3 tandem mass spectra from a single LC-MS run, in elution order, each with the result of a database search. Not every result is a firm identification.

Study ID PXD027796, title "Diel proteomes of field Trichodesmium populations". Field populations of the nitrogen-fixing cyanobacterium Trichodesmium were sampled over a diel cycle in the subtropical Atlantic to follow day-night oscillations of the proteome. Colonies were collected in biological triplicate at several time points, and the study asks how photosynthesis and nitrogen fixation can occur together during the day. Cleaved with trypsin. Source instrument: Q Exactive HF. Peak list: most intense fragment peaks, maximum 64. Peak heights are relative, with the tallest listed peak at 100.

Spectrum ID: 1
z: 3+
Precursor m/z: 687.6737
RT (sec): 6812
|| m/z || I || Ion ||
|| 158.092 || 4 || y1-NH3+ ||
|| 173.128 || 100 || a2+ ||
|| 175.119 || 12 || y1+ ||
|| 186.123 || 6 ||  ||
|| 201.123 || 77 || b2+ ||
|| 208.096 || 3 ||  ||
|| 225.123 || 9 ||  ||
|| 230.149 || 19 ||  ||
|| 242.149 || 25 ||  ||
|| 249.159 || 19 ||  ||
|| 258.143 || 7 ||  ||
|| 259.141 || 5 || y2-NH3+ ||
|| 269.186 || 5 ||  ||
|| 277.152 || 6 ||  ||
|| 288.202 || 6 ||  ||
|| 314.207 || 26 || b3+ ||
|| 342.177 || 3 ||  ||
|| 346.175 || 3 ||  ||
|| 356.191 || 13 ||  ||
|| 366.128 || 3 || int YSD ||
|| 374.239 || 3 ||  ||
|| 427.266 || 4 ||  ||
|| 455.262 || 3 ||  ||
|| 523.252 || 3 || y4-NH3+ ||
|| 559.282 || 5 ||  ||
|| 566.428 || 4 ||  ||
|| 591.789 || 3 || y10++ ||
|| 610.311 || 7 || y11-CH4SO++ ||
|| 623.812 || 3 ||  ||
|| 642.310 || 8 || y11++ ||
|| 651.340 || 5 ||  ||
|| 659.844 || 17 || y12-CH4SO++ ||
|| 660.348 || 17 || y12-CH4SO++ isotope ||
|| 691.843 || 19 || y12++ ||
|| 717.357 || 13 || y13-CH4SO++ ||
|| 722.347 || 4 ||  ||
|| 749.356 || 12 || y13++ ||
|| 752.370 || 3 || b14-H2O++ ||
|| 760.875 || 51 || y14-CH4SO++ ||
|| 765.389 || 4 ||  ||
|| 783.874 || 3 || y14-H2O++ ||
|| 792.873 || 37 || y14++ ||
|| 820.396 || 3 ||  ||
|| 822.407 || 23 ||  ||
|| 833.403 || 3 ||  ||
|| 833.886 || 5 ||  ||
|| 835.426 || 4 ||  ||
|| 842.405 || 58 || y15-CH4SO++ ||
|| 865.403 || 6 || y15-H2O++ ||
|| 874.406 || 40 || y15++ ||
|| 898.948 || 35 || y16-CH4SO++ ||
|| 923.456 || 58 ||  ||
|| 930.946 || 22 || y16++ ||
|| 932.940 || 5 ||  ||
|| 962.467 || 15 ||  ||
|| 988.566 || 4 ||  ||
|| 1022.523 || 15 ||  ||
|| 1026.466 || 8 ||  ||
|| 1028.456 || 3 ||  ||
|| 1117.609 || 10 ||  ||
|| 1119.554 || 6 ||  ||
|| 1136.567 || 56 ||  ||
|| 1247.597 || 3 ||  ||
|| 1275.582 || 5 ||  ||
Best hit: SLLYSDVTR(me)PGGNM(ox)YTTR 0.30

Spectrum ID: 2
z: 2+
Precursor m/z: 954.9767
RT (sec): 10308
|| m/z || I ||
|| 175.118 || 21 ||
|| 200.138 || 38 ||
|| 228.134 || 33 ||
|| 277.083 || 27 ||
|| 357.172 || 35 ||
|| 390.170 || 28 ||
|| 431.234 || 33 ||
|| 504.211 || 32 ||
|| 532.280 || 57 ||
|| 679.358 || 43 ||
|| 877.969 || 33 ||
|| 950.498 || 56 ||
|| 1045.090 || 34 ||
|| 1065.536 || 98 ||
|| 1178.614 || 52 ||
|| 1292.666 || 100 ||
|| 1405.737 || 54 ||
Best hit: none found

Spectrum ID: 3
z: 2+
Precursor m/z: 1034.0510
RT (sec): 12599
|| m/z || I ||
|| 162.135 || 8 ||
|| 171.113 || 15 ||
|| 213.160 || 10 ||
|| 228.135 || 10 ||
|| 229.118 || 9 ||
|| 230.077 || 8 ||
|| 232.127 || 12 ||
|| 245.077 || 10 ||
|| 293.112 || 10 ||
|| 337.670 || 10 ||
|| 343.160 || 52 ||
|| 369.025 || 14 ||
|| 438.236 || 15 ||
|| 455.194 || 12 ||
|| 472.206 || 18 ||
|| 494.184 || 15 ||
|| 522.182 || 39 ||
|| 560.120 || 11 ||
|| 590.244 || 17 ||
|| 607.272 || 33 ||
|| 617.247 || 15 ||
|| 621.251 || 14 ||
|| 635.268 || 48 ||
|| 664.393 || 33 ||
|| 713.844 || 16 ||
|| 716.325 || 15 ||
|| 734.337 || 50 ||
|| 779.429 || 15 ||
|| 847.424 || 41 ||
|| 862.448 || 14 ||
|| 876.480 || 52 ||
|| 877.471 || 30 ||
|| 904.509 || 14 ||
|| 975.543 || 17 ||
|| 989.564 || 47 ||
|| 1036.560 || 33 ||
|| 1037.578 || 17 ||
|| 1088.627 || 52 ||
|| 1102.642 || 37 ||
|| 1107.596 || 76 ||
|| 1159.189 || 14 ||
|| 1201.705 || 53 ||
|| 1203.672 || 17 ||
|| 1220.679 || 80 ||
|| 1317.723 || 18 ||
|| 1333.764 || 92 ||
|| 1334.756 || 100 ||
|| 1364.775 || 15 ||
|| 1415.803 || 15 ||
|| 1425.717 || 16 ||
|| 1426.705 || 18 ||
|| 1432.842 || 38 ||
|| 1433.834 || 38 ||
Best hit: no confident match